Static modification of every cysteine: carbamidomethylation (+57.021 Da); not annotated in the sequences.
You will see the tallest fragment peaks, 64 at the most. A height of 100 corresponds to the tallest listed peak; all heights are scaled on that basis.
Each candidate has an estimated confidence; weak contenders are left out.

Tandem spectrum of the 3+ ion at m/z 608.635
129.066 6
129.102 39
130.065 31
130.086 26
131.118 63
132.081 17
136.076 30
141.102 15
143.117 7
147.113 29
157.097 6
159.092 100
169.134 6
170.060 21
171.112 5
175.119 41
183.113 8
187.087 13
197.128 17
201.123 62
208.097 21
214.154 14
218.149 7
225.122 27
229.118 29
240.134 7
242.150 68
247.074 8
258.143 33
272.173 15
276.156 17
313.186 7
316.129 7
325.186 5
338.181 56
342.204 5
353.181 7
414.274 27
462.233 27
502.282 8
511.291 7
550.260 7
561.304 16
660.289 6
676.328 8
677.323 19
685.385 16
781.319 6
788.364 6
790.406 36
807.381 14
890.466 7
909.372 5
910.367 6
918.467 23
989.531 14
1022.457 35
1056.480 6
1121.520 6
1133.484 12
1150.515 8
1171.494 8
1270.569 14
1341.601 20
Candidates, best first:
1. LQLQAVDQVMDVWEK + a sodium ion in place of a proton (+21.982 Da) (site open) (0.90)
Neutral mass: 1822.883 Da
Fragment matches: y1-H2O (129.10); y1-NH3 (130.09); y1 (147.11); immonium W (159.09); a2 (214.15); b2-NH3 (225.12); b2 (242.15); y2-H2O (258.14); y2 (276.16); internal LQA (313.19); y3 (462.23); y4 (561.30); y5 (676.33); b7 (790.41); y6 (807.38); a8 (890.47); b8 (918.47); y9 (1171.49); y10 (1270.57); y11 (1341.60)

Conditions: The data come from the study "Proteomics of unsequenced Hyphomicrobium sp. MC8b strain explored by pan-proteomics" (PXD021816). Sample organism: Hyphomicrobium sp. MC8b. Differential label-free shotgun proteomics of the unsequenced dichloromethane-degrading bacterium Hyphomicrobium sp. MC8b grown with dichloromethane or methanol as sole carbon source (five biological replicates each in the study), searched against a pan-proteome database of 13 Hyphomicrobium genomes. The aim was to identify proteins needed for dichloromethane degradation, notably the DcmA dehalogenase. The sample: strain: MC8b; material: cells; medium: mineral minimal medium; time: exponential phase; genome: PRJEB40967. Digestion was done with trypsin. These spectra were measured on Q Exactive HF.